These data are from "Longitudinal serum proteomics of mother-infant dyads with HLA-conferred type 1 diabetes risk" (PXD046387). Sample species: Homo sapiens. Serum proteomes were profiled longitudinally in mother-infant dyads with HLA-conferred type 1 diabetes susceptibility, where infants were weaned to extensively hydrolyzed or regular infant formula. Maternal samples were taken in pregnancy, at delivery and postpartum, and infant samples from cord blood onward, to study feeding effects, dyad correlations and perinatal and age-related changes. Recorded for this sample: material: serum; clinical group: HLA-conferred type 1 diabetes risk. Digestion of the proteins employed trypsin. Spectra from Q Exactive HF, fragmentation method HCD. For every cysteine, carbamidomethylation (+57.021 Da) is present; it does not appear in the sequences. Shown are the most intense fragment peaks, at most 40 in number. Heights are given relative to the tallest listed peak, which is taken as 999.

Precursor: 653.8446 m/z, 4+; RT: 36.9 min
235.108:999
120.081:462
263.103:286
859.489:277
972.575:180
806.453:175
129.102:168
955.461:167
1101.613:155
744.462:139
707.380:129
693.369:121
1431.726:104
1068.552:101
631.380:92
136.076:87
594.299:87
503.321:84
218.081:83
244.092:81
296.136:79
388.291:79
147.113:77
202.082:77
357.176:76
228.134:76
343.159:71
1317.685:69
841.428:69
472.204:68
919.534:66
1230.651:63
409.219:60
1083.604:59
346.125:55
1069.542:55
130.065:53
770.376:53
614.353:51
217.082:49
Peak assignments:
147.113	y1+
388.291	y3+
503.321	y4+
631.380	y5+
744.462	y6+
859.489	y7+
972.575	y8+
1101.613	y9+
1230.651	y10+
1317.685	y11+
1431.726	y12+
263.103	b2+
770.376	b7+
841.428	b8+
955.461	b9+
1068.552	b10+
129.102	y1-H2O+
614.353	y5-NH3+
1083.604	y9-H2O+
235.108	a2+
202.082	NS internal
217.082	SE internal
228.134	NI internal
244.092	QD internal
296.136	ASH internal
346.125	SEE internal
357.176	DIQ internal
409.219	ASHI internal
472.204	DIQD internal
120.081	immonium F
Putative peptide: N[Deamidated]FVASHIANILNSEELDIQDLKK 98%
Chemical formula: C115H186N30O39 | Calculated monoisotopic mass: 2611.3493 Da | Intensity explained: 82% | Bond coverage: 16 of 22 | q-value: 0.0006 | Source protein: Apolipoprotein B-100 (APOB, P04114) | Species: Homo sapiens | Observed mass: 2611.349 Da | Order not shown by the fragments: N1-F2, V3-I7, L21-K22